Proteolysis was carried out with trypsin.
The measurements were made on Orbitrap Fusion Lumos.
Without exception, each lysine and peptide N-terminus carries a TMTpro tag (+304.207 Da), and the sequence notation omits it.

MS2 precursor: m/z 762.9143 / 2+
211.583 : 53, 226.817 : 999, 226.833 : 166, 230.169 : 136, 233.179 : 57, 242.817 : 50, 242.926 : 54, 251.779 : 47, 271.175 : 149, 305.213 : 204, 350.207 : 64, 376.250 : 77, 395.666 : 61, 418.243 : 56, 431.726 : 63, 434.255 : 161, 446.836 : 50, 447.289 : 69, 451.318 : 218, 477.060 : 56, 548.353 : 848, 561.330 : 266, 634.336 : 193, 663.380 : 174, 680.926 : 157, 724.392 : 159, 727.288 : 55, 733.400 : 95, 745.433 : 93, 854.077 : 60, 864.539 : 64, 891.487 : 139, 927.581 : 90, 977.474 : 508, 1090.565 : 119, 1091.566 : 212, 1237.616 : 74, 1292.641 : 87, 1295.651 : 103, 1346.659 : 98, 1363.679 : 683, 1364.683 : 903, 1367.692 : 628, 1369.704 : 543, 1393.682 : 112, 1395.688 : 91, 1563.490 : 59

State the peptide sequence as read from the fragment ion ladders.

Precursor neutral mass is 1523.814 Da (m/z 762.9143, charge state 2+).

With water plus a proton (19.018) as the starting point, the y ladder from the C-terminus reads:
y(n) 548.353: +529.335 = a gap that fits K(+304.21) + P (order open)
y(n) 663.380: +115.027 = D
y(n) 891.487: +228.107 = a gap that fits D + L/I, or E + V, or M + P (order open)
y(n) 1091.566: +200.079 = a gap that fits A + E, or C + P (order open)
From the final y ion to the whole peptide (MH+): 433.26 = E with the terminal +304.21

b series from the N-terminal end, starting value H+ (1.007):
b1 434.255: +433.248 = E with the terminal +304.21
b3 634.336: +200.081 = a gap that fits A + E, or C + P (order open)
b4 733.400: +99.064 = V
b6 977.474: +244.074 = a gap that fits D + E, or M(+15.99) + P (order open)
b7 1090.565: +113.091 = L/I
b8 1237.616: +147.051 = F
From the final b ion to the whole peptide (MH+ minus water): 269.19 = a gap that fits L/I + R (order open)

Given the precursor mass, the b ion at 733.400 and the y ion at 663.380 break bonds that are 129.05 apart: E

So far the sequence reads E{200.081}VEDLF{269.19}, with masses in place of the unread parts. Read L as L or I.

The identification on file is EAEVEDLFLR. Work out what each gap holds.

200.081 Da is AE, whose residues add up to 200.080.
269.19 Da is LR, whose residues add up to 269.185.
Calculated mass 1523.816 Da; observed 1523.814 Da.

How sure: 99%
Marked peaks:
271.175 y2-NH3
305.213 tag ion
418.243 y3-NH3
434.255 b1
548.353 y4
634.336 b3
663.380 y5
733.400 b4
891.487 y7
977.474 b6
1090.565 b7
1091.566 y9
1237.616 b8